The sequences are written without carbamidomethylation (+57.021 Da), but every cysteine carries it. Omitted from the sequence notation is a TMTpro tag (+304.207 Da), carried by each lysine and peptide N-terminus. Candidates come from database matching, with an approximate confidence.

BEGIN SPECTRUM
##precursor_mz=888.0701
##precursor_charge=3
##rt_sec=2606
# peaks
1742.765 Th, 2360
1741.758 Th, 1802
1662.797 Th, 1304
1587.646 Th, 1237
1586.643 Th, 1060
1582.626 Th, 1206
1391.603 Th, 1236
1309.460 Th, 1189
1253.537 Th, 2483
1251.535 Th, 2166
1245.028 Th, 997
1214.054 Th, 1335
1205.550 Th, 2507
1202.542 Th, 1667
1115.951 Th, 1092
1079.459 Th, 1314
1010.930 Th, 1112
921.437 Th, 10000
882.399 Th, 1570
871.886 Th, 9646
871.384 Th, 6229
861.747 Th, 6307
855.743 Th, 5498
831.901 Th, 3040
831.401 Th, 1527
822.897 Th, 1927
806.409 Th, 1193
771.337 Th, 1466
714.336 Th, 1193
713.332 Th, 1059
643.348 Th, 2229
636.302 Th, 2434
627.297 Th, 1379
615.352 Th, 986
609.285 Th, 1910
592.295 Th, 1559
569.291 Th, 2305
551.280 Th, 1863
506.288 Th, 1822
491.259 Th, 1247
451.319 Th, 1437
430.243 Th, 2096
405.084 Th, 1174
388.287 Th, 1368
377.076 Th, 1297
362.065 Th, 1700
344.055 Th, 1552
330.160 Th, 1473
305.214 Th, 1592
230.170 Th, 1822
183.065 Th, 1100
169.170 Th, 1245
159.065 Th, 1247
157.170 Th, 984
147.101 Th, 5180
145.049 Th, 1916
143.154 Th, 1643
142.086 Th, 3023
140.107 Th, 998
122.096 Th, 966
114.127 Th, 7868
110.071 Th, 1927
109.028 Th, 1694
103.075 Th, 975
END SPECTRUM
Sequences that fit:
- SNHYDPEEDEEYY[+79.9663]RK (tentative, 50%)
- SNHYDPEEDEEY[+79.9663]YRK (tentative, 40%)
Protein's organism: Homo sapiens
Annotated peaks (first sequence):
451.319: y1
636.302: y6++
1741.758: y10
871.384: y10++
506.288: b2
643.348: b3
806.409: b4
921.437: b5
1391.603: b9
627.297: y6-H2O++
615.352: a3
882.399: precursor-NH3+++
110.071: immonium H
305.214: whole tag
871.886: y10++ isotope
1742.765: y10 isotope

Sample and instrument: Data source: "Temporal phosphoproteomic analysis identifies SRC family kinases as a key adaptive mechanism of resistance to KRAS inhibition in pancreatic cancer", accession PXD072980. The sample derives from Homo sapiens. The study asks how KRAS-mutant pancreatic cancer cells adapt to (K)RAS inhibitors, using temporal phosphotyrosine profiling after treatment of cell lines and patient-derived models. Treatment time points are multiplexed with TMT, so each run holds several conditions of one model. Protein digestion was performed with trypsin. Which instrument and fragmentation? Orbitrap Exploris 480 and HCD.